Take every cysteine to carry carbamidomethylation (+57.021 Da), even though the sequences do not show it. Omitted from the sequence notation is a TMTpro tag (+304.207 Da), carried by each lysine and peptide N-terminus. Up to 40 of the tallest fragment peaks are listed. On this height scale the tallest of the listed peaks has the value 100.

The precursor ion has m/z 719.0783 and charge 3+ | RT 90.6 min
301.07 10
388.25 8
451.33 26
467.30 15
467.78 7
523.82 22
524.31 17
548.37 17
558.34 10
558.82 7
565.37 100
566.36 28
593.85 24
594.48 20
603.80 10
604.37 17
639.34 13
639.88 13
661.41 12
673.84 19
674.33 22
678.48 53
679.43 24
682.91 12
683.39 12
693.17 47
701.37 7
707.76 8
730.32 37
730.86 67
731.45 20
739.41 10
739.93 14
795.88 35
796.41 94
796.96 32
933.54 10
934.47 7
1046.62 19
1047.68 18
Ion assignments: 451.33 is y1 | 523.82 is b7²⁺ | 548.37 is y2-NH3 | 565.37 is y2 | 566.36 is y2 iso1 | 603.80 is b8²⁺ | 639.34 is b9²⁺ | 661.41 is y3-NH3 | 673.84 is b10-H2O²⁺ | 678.48 is y3 | 679.43 is y3 iso1 | 682.91 is b10²⁺ | 730.32 is b11-H2O²⁺ | 739.41 is b11²⁺ | 796.41 is b12²⁺ | 933.54 is b6 | 934.47 is b6 iso1 | 1046.62 is b7
Candidate sequences: {"NACVALLCASLLNK": "90%"}
Modified residues: only the fixed ones; Monoisotopic mass: 2154.2150 Da; Precursor error: -0.9 ppm; Intensity explained: 54%; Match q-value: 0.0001; Protein: UDP-N-acetylglucosamine 1-carboxyvinyltransferase (KY5_6128c, A0A291QI05); Location: 94-107; Organism: Streptomyces formicae; Residues the ladder does not order: N1-L6

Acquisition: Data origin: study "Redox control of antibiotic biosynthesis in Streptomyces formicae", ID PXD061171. The sample derives from Streptomyces formicae. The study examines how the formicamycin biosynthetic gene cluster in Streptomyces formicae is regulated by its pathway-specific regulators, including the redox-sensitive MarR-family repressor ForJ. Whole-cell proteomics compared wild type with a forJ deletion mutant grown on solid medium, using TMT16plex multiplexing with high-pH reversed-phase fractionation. Recorded for this sample: material: whole-cell biomass; medium: SFM agar; time: 5 days growth. The peptides come from proteins digested with trypsin. Fragmentation was carried out by CID, with Orbitrap Eclipse as the instrument. Fragment tolerance: 0.5 m/z.